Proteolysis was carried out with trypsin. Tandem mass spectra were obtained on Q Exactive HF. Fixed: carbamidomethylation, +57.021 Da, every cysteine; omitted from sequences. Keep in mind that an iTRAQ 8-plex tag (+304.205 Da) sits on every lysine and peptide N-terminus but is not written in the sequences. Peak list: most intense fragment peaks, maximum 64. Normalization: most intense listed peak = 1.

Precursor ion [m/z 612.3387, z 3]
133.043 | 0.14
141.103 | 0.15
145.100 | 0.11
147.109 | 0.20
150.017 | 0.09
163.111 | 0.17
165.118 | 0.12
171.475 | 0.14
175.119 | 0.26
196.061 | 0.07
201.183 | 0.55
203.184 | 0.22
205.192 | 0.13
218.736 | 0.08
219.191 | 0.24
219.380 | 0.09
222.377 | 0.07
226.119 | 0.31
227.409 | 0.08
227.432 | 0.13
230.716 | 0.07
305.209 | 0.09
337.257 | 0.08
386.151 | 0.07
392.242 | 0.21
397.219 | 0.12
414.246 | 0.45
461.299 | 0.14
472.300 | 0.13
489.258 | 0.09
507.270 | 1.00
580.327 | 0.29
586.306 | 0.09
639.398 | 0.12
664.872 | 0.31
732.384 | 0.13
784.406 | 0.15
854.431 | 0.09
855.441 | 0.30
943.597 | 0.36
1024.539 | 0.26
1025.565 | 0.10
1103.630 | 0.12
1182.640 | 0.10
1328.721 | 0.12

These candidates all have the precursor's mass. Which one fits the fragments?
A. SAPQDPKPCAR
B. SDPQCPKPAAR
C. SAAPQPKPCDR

B (SDPQCPKPAAR). Matched b and y ions: 2 for A, 10 for B and 2 for C.

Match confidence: high, 99%
Peak identities:
m/z 175.119: y(1)
m/z 414.246: y(4)
m/z 943.597: y(6)
m/z 472.300: y(6)²⁺
m/z 1103.630: y(7)
m/z 1328.721: y(9)
m/z 664.872: y(9)²⁺
m/z 392.242: b(1)
m/z 507.270: b(2)
m/z 732.384: b(4)
m/z 397.219: y(4)-NH3
m/z 489.258: b(2)-H2O
m/z 586.306: b(3)-H2O
m/z 226.119: PQ internal
m/z 386.151: PQC internal
m/z 133.043: C(cam) immonium